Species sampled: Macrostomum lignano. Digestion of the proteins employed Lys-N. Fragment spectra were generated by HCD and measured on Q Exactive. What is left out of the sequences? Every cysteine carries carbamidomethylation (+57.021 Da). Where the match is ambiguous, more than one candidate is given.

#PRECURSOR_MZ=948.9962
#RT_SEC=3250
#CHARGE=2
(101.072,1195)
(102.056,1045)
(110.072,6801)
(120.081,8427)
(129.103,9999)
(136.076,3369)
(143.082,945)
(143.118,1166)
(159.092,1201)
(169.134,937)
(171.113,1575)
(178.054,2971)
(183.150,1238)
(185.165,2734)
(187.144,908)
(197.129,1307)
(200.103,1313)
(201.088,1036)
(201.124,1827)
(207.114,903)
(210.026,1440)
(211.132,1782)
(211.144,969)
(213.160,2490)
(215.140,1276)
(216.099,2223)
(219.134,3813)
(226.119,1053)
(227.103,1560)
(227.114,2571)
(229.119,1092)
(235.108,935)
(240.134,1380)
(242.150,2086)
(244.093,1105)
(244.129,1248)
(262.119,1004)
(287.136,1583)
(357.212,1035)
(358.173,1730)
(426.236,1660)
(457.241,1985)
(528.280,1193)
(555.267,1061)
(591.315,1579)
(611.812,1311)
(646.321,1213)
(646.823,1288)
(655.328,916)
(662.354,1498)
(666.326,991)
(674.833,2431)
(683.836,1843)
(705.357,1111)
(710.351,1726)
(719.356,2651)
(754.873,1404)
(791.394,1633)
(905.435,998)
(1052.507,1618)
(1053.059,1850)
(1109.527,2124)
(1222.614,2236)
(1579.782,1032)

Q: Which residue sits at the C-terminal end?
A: Serine, written S.

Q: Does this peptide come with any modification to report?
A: No modification to report.

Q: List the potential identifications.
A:
#1 KDLSFAENFGLSGAAAVIS, probability 90%

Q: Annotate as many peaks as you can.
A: y2 (219.134); b2 (244.129); b3 (357.212); b5 (591.315); b6 (662.354); b7 (791.394); b8 (905.435); b9 (1052.507); b10 (1109.527); b10²⁺ (555.267); b11 (1222.614); b11²⁺ (611.812); b12²⁺ (655.328); b13²⁺ (683.836); b14²⁺ (719.356); b15²⁺ (754.873); b16 (1579.782); y2-H2O (201.124); b2-H2O (226.119); b2-NH3 (227.103); b4-H2O (426.236); b12-H2O²⁺ (646.321); b13-H2O²⁺ (674.833); b14-H2O²⁺ (710.351); internal AA (143.082); internal GL-CO (143.118); internal GL (171.113); internal VI-CO (185.165); internal GAA (200.103); internal AE (201.088); internal SF-CO (207.114); internal VI (213.160); internal SGA (216.099); internal DL (229.119); internal SF (235.108); internal AAV (242.150); internal EN (244.093); internal NF (262.119); internal SGAA (287.136); immonium E (102.056); immonium F (120.081); b12-H2O²⁺ 13C (646.823)